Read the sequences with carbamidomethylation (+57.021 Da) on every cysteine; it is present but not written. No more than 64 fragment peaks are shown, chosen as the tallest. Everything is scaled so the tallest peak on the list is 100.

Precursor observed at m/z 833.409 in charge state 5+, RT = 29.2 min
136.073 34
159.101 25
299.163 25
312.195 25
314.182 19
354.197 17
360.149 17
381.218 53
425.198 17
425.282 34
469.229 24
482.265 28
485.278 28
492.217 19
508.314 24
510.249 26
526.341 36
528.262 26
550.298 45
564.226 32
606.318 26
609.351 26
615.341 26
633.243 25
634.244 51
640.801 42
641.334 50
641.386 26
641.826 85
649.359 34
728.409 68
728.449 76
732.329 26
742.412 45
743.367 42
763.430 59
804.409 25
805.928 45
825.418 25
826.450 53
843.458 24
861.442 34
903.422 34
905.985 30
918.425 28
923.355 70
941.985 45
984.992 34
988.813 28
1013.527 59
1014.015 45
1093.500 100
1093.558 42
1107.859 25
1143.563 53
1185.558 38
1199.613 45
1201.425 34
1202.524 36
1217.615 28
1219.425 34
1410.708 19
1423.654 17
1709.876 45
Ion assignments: 381.22 -> y3 +HPK | 763.43 -> y6 +PVW | 641.33 -> y11++ | 1410.71 -> y12 +E | 805.93 -> y14++ +SL | 1709.88 -> y15 +V | 905.99 -> y16++ +T | 984.99 -> y18++ +SA | 1013.53 -> y19++ +G | 1093.56 -> y20++ +C | 1199.61 -> y22++ +IV | 528.26 -> b5 | 742.41 -> b7 +LT | 843.46 -> b8 +T | 649.36 -> y5-NH3 | 861.44 -> y7-NH3 | 510.25 -> b5-H2O | 312.20 -> int. PTI | 136.07 -> imm(Y)
Candidates, best first: {"TDPTILTTPSYDTSSGQIVCGSATVSLESSTKDPVWHPK": 0.90}
Modifications: only the fixed ones; Formula: C180H284N46O65S; Calculated monoisotopic mass: 4162.0052 Da; Matched intensity: 31%; Cleavages seen: 14 of 38; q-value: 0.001; Source protein: Uncharacterized protein (T265_13185, A0A075AHR8); Protein positions: 50-88; Protein's organism: Opisthorchis viverrini; Order not shown by the fragments: T1-I5, L6-T7, P9-Q17, I18-V19, S22-A23, S26-L27, S29-D33, P34-W36, H37-K39

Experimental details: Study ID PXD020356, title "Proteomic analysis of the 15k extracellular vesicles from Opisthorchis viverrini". Material from Opisthorchis viverrini was analysed. The study characterises the proteome of the larger extracellular vesicles (microvesicles pelleting at 15,000 g) released by the liver fluke Opisthorchis viverrini. Vesicles were split into surface-exposed peptides, luminal cargo and membrane-associated proteins, and each fraction was analysed by LC-MS/MS. Experimental condition: material: extracellular vesicles pelleting at 15,000 g (microvesicles); extract: EV cargo (luminal) proteins. The digest was prepared with trypsin. Instrument = TripleTOF 6600.